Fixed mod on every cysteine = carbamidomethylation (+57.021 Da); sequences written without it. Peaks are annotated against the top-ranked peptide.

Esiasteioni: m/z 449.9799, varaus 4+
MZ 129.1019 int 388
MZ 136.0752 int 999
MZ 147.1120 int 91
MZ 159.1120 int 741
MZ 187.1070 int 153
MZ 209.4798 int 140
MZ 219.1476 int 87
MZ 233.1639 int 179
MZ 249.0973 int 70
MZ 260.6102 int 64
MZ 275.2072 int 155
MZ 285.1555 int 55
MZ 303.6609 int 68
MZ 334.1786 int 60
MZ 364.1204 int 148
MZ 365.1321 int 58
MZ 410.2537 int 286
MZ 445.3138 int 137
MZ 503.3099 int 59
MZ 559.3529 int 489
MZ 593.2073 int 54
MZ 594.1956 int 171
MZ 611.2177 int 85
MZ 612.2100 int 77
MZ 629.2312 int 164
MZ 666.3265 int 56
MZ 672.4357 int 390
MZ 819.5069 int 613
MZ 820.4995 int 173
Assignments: 136.0752 immonium Y, 159.1120 int. SV-CO, 819.5069 y7, 559.3529 y5, 672.4357 y6, 129.1019 y1-H2O, 410.2537 y7++, 629.2312 b5, 275.2072 y2, 187.1070 int. SV, 364.1204 b3-NH3, 445.3138 y4, 147.1120 y1, 611.2177 b5-H2O, 612.2100 b5-NH3, 249.0973 b2-NH3, 503.3099 y9++, 285.1555 int. ING
Top candidate: QHDM[Oxidation]TYSVFINGLKK (0.99)
Elemental formula: C80H125N21O24S
Error: -1.2 ppm
Intensity explained: 82%
Bond coverage: 8 of 14
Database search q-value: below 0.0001

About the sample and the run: Taxonomy: Burkholderia sp. H5.7(2011). Conditions of this sample: strain: SRS-46; genome: SAMN08567954; material: cells; treatment: untreated (no uranium); dose: 0 µM uranium; time: 1 day; medium: 4 M medium with 0.04% yeast extract. enzyme=trypsin. Source instrument: Q Exactive.